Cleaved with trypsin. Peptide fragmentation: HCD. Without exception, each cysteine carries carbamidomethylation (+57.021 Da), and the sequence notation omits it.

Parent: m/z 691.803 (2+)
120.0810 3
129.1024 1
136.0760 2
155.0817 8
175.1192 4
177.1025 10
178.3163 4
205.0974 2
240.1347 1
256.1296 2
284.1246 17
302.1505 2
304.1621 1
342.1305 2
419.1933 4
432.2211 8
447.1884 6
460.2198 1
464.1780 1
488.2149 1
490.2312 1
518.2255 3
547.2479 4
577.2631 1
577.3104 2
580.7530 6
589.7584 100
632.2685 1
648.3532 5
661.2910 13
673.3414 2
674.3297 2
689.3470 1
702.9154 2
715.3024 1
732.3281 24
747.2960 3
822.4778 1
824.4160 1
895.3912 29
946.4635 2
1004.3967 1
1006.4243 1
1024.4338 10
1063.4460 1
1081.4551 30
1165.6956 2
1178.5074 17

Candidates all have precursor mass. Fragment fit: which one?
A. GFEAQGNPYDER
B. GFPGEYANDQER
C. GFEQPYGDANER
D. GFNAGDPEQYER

B, namely GFPGEYANDQER.

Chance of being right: 99%
Assigned peaks: 175.1192 = y1, 304.1621 = y2, 432.2211 = y3, 547.2479 = y4, 661.2910 = y5, 732.3281 = y6, 895.3912 = y7, 1024.4338 = y8, 1081.4551 = y9, 1178.5074 = y10, 589.7584 = y10++, 205.0974 = b2, 302.1505 = b3, 488.2149 = b5, 715.3024 = y6-NH3, 1006.4243 = y8-H2O, 1063.4460 = y9-H2O, 580.7530 = y10-H2O++, 177.1025 = a2, 460.2198 = a5, 155.0817 = internal PG, 284.1246 = internal PGE, 447.1884 = internal PGEY, 464.1780 = internal YAND, 518.2255 = internal PGEYA, 632.2685 = internal PGEYAN, 120.0810 = F immonium, 136.0760 = Y immonium